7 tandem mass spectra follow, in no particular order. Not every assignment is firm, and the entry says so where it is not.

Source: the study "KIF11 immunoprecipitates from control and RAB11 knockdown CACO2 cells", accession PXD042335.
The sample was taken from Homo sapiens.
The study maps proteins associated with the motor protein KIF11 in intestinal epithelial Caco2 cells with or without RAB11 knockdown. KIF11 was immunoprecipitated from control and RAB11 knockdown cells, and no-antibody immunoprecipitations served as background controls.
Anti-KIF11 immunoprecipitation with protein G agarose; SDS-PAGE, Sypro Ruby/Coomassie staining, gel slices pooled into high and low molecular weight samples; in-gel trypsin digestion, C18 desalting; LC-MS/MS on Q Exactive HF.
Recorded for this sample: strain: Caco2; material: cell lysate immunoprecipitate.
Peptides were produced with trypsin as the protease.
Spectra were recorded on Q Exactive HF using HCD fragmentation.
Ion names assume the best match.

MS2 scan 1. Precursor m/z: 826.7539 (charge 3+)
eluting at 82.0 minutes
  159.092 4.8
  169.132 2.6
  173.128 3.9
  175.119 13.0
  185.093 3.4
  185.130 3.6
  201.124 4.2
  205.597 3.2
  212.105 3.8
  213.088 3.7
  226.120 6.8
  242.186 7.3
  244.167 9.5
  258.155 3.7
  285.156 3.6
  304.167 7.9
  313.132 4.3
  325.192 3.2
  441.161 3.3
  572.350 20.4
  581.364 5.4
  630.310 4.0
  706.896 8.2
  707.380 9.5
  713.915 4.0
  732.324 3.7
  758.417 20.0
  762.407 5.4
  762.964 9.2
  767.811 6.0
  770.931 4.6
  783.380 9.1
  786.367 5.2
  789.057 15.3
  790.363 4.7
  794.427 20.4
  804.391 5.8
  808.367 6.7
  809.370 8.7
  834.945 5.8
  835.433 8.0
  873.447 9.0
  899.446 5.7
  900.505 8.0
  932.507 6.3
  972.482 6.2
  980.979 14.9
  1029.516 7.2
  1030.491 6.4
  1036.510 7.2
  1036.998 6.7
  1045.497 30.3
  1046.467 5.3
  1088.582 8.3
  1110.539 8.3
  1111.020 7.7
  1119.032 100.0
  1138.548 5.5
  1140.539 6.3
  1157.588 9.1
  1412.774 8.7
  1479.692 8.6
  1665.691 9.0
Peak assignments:
y1 175.119
b2 242.186
QGV internal 285.156
y5 572.350
y7 758.417
y14-17^2 762.407
y20^3 789.057
y15^2 834.945
y8 873.447
y17^2 980.979
y18^2 1045.497
y19^2 1119.032
y11 1157.588
Plausible peptides:
#1 IKFEM[+31.9898]EQNLRQGVDADINGLR, fairly high, 90%
Mass error: +2.7 ppm
Neutral mass: 2477.240 Da
Order not fixed by the main ion series: M5-E6, Q7-R10, Q11-V13, A15-D16, I17-L20

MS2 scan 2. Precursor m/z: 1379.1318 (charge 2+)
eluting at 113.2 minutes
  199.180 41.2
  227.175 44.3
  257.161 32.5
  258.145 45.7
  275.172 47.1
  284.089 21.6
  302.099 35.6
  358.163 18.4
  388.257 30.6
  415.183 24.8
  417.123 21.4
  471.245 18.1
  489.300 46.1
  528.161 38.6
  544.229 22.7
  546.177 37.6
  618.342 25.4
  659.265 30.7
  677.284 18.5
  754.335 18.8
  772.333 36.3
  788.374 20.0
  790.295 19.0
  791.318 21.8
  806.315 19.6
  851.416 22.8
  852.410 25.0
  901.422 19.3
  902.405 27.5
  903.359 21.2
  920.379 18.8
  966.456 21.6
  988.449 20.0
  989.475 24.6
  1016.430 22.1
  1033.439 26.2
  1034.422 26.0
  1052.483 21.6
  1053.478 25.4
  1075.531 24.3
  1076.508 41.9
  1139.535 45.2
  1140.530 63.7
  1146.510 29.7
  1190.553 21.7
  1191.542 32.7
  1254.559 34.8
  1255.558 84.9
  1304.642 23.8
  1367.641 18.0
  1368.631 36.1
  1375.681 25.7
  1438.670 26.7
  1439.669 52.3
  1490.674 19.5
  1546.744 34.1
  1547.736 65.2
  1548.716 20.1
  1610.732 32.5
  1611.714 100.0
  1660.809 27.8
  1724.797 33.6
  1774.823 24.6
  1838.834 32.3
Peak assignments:
a2 199.180
b2 227.175
y2-18 257.161
y2-17 258.145
y2 275.172
EDG-18 internal 284.089
EDG internal 302.099
LED internal 358.163
y3 388.257
LEDG internal 415.183
DGED internal 417.123
b4 471.245
y4 489.300
y5 618.342
b7-18 754.335
b7 772.333
y7 852.410
y8 966.456
b9-17 1016.430
b9 1033.439
y9 1053.478
y10 1140.530
b10 1146.510
y11-64 1191.542
y11 1255.558
y12 1368.631
y13 1439.669
y15 1611.714
y16-64 1660.809
y16 1724.797
y17 1838.834
Plausible peptides:
#1 LLEDGEDFNLGDALDSSNSM[+15.9949]Q[+0.9840]TIQK, fairly high, 95%
Mass error: +5.7 ppm
Neutral mass: 2756.249 Da
Order not fixed by the main ion series: E3-D4, G5-D7, G11-D12, S19-M20, Q24-K25

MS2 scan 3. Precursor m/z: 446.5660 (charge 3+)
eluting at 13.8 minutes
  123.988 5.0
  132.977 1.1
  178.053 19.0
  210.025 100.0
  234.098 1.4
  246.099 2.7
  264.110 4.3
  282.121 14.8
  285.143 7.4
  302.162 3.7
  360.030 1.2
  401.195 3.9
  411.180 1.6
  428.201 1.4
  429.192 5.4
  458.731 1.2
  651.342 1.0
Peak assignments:
b8^2 458.731
b6 651.342
Plausible peptides:
#1 RSGNVHHQFQK, low, 50%
Neutral mass: 1336.676 Da

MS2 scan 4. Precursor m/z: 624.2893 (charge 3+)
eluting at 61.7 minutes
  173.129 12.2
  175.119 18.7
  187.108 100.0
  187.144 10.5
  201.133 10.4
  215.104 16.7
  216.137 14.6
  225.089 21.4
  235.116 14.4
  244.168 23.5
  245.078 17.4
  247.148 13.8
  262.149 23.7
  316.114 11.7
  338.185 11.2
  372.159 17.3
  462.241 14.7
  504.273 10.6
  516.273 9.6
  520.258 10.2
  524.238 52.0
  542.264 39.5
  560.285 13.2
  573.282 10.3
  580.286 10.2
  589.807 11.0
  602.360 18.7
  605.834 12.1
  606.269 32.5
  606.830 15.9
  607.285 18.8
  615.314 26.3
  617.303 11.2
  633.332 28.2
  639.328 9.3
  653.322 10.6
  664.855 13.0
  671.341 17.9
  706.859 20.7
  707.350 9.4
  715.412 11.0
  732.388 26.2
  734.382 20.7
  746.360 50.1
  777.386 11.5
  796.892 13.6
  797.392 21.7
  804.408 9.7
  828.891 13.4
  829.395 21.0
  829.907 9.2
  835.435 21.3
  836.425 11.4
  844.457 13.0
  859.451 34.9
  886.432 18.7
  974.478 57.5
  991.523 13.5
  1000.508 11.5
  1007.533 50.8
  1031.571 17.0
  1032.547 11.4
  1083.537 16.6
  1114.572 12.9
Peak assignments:
y1 175.119
a2 187.108
b2 215.104
y2 262.149
DEA internal 316.114
y4 504.273
y8^2 516.273
y5-18 615.314
y5 633.332
y11^2 706.859
y6 732.388
y13^2 828.891
y13^2 M+1 829.395
Plausible peptides:
#1 DVDEAYM[+15.9949]NK[+57.0215]VELESR, medium, 70%
Neutral mass: 1869.846 Da

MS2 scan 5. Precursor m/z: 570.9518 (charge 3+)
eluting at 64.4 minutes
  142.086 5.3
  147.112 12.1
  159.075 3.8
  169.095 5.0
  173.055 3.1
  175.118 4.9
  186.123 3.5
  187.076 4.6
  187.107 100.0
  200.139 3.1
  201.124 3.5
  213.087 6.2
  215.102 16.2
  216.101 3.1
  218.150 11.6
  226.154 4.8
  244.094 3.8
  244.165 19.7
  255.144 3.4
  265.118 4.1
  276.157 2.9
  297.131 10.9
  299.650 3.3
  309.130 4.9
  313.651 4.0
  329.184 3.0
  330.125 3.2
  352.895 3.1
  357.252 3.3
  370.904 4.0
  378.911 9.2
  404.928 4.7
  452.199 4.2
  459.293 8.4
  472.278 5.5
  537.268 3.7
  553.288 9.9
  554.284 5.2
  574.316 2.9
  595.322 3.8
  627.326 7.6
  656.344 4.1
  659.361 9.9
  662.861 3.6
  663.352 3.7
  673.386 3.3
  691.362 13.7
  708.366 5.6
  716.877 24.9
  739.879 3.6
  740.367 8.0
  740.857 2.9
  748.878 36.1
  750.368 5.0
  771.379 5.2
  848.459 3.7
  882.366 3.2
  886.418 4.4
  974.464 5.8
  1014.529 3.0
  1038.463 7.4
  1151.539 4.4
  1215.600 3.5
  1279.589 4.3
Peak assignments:
y1 147.112
DG internal 173.055
a2 187.107
y2-18 200.139
y2-17 201.124
b2 215.102
y2 218.150
DGA internal 244.094
y3-17 329.184
b3 330.125
y4 459.293
y5 574.316
y10^2 627.326
y11^2 662.861
y6 673.386
y12^2 691.362
y13-18^2 739.879
y13-17^2 740.367
y13^2 748.878
b9 1038.463
Plausible peptides:
#1 DVDGAYMTK[+57.0215]VDLQAK, low, 50%
#2 DVDGAYM[+57.0215]TKVDLQAK, very low, 25%
The peaks do not settle the modification site.
Neutral mass: 1709.834 Da

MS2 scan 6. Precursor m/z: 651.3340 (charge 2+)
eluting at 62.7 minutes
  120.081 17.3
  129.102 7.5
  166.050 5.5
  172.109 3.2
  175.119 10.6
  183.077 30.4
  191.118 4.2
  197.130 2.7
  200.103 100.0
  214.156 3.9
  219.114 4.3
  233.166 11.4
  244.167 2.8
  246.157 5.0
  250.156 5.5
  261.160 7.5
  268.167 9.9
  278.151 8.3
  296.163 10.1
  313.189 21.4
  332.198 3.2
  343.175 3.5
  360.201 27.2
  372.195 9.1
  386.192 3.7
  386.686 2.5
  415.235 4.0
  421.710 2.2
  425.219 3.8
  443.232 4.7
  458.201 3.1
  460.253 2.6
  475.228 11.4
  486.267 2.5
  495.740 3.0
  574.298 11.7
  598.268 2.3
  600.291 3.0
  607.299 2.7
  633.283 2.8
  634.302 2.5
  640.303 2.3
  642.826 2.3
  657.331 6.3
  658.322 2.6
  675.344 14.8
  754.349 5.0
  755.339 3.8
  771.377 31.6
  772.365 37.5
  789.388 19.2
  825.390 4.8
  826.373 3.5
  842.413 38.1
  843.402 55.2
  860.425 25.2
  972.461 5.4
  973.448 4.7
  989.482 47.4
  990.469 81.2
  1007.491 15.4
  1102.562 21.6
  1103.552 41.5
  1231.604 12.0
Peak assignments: none made
Plausible peptides: no confident match
Neutral mass: 1300.653 Da

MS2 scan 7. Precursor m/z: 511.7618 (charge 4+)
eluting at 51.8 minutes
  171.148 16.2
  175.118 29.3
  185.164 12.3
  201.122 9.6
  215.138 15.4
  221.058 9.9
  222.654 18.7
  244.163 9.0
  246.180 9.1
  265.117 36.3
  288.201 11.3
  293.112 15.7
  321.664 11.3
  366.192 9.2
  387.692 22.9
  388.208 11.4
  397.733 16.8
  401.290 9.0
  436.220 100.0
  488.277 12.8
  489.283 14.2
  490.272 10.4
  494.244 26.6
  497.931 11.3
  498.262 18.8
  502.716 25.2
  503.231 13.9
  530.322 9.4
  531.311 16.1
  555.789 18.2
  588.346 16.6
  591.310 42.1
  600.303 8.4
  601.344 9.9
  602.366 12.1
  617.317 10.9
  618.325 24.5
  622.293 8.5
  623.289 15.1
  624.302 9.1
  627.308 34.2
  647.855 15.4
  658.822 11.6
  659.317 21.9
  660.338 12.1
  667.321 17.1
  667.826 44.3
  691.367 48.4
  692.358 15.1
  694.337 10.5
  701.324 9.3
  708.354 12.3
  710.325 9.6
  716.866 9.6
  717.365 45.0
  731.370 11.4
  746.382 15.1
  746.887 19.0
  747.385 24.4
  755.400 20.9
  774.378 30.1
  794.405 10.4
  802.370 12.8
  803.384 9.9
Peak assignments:
y1 175.118
y3^2 222.654
a2 265.117
b2 293.112
y6^2 366.192
y9^2 555.789
y10^2 591.310
y11^2 647.855
y12^2 691.367
y6 731.370
y13-18^2 746.382
y13-17^2 746.887
y13-17^2 M+1 747.385
y13^2 755.400
Plausible peptides:
#1 YEELQSLAGKH[+57.0215]GDDLRR, low, 40%
#2 YEELQSLAGK[+57.0215]HGDDLRR, very low, 30%
The peaks do not settle the modification site.
Neutral mass: 2043.018 Da